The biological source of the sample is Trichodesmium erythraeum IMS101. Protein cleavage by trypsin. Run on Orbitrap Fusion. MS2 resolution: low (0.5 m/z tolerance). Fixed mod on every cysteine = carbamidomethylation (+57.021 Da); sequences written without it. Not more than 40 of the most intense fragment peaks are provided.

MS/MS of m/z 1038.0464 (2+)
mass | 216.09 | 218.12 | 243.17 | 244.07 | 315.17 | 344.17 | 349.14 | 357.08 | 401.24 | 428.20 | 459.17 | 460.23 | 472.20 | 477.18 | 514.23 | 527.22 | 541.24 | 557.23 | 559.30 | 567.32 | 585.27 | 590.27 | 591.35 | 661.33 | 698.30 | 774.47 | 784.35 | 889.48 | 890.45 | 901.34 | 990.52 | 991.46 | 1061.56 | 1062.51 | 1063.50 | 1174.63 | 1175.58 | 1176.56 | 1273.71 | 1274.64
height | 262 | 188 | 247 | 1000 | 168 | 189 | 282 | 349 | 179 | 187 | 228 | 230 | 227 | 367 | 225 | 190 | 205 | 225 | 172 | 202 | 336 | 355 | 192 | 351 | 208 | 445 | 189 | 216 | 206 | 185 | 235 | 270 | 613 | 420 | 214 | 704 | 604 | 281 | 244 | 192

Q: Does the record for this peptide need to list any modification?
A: The answer is no.

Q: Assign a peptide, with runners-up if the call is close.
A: GWLETSQVLATDLALQMAK
Assignment confidence: 99%
Other candidates: none

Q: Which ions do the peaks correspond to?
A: 218.12 = y(2); 349.14 = y(3); 477.18 = y(4); 590.27 = y(5); 661.33 = y(6); 774.47 = y(7); 889.48 = y(8); 990.52 = y(9); 1061.56 = y(10); 1174.63 = y(11); 1273.71 = y(12); 244.07 = b(2); 357.08 = b(3); 901.34 = b(8); 459.17 = y(4)-H2O; 460.23 = y(4)-NH3; 784.35 = b(7)-H2O; 216.09 = a(2); 559.30 = a(5); 1062.51 = y(10) 13C; 1175.58 = y(11) 13C; 1274.64 = y(12) 13C

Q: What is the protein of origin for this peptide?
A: 1-(5-phosphoribosyl)-5-[(5-phosphoribosylamino)methylideneamino] imidazole-4-carboxamide isomerase (hisA, Q10Y87), residues 139 to 157.

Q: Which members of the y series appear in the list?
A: y2, y3, y4, y5, y6, y7, y8, y9, y10, y11 and y12.

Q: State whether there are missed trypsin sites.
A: No, none.